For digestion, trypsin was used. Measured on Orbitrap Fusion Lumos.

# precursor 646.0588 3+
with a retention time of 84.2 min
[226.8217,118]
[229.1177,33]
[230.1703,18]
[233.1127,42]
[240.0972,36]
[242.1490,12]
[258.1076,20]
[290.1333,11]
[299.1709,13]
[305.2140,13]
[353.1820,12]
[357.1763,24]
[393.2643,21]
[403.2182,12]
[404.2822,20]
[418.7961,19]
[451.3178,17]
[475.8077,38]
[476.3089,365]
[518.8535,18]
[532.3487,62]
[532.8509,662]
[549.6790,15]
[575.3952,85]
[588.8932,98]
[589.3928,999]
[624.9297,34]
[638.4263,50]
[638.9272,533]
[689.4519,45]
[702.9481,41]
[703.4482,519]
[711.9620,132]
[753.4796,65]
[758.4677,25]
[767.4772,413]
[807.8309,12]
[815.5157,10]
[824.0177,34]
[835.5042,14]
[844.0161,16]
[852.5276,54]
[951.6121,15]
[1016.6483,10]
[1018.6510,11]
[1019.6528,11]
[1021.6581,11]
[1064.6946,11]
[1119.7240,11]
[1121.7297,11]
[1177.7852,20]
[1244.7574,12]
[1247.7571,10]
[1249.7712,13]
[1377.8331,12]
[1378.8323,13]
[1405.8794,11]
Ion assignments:
- y2 +VD, 233.1127
- y3 +G, 290.1333
- y4 +L, 403.2182
- b1 +(+304.21)-V, 404.2822
- b2²⁺ +K(+304.21), 418.7961
- b3 +D, 951.6121
- b3²⁺, 476.3089
- b4 +I, 1064.6946
- b4²⁺, 532.8509
- b5 +I, 1177.7852
- b5²⁺, 589.3928
- b6²⁺ +V, 638.9272
- b7 +E, 1405.8794
- b7²⁺, 703.4482
- b8²⁺ +Q, 767.4772
- b9²⁺ +L, 824.0177
- b10²⁺ +G, 852.5276
- b8-H2O²⁺, 758.4677
- b10-NH3²⁺, 844.0161
- internal-DI, 229.1177
- internal-EQ-H2O, 240.0972
- internal-QL, 242.1490
- internal-EQ, 258.1076
- internal-QLG, 299.1709
- internal-VEQ, 357.1763
- cleaved tag, 305.2140
Sequence: (+304.21)-VK(+304.21)DIIVEQLGVD (confidence 99%)
Mods: a TMTpro tag on the N-terminus and a TMTpro tag on K2
Monoisotopic mass: 1935.1538 Da
Error: +0.4 ppm
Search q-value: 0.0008
Protein: Acyl carrier protein (acpP, Q6MLJ8)
Position in protein: 7-18
Species: Bdellovibrio bacteriovorus
Residues the ladder does not order: V11-D12